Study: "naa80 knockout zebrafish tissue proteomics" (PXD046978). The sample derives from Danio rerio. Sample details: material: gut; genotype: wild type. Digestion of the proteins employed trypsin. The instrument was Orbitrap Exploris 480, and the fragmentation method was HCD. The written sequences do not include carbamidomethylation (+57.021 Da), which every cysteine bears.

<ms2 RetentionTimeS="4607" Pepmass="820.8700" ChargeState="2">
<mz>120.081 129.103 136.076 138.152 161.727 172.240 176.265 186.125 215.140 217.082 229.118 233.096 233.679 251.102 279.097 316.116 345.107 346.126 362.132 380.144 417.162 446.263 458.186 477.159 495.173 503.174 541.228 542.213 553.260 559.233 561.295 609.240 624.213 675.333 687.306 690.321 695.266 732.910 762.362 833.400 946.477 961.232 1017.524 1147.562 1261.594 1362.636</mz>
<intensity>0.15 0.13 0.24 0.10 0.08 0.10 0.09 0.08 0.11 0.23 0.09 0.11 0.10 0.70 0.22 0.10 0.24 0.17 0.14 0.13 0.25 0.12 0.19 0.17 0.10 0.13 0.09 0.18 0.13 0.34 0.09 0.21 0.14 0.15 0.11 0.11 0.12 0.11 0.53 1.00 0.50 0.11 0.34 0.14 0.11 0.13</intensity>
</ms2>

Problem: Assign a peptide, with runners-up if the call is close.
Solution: N[Deamidated]YTDEAIASDNDAIK
Estimated confidence: 0.98

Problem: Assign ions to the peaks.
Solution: 833.400 y8, 251.102 a2, 762.362 y7, 946.477 y9, 1017.524 y10, 417.162 int. TDEA, 136.076 imm. Y, 217.082 int. TD, 279.097 b2, 346.126 int. TDE, 477.159 b4-H2O, 675.333 y6, 362.132 b3-H2O, 624.213 b5, 129.103 y1-H2O, 380.144 b3, 1362.636 y13, 446.263 y4, 1261.594 y12, 495.173 b4, 316.116 int. DEA

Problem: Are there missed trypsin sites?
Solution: No missed cleavages.

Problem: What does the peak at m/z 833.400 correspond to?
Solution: At m/z 833.400 the ion is y8, which denotes the last 8 residues (ASDNDAIK), charge 1+.

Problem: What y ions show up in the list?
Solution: y4, y6, y7, y8, y9, y10, y12 and y13.

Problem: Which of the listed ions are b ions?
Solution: b2, b3, b4 and b5.